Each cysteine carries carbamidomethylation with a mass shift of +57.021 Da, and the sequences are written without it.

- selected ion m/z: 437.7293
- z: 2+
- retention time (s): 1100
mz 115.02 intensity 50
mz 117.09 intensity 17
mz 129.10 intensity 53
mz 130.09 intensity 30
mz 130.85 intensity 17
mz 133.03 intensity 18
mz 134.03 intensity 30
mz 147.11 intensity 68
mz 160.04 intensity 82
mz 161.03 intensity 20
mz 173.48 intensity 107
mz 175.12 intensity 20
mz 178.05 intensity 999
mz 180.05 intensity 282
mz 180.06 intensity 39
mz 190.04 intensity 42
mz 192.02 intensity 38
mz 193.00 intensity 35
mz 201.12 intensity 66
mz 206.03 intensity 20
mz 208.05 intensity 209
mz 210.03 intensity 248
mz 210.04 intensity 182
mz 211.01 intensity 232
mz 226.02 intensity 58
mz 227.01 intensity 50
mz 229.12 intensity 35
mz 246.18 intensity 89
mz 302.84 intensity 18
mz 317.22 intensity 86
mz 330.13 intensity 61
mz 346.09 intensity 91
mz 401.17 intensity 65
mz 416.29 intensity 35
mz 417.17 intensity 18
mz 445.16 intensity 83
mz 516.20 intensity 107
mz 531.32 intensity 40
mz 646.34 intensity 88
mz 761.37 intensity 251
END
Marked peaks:
129.10	y1-18
130.09	y1-17
147.11	y1
201.12	a2
229.12	b2
246.18	y2
317.22	y3
416.29	y4
531.32	y5
646.34	y6
761.37	y7
Match: IDDDVAVK
ID confidence: 99%
Chemical formula: C37H63N9O15
Monoisotopic mass: 873.4444 Da
Cleavages seen: 7 of 7
From protein: phosphoenolpyruvate--glycerone phosphotransferase (DVU_0979, Q72DF0)
Residues: 131-138
Observed mass: 873.444 Da
Order not fixed by the main ion series: none

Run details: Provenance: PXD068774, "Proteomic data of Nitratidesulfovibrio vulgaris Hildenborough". The biological material was derived from Nitratidesulfovibrio vulgaris str. Hildenborough. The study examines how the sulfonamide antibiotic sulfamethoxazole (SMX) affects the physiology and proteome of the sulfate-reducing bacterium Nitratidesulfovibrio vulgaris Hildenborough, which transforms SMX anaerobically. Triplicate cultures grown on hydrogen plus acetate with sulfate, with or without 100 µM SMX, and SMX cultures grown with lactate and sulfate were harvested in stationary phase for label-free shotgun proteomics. Sample details: strain: Hildenborough DSM 644; material: whole cell pellet; treatment: no sulfamethoxazole; dose: 0 µM; medium: hydrogen, acetate, sulfate; time: day 31, late stationary phase; extract: tryptic digest of crude extract. Enzymatic digestion was performed using trypsin. For these measurements the instrument was Orbitrap Fusion and fragmentation was done by HCD.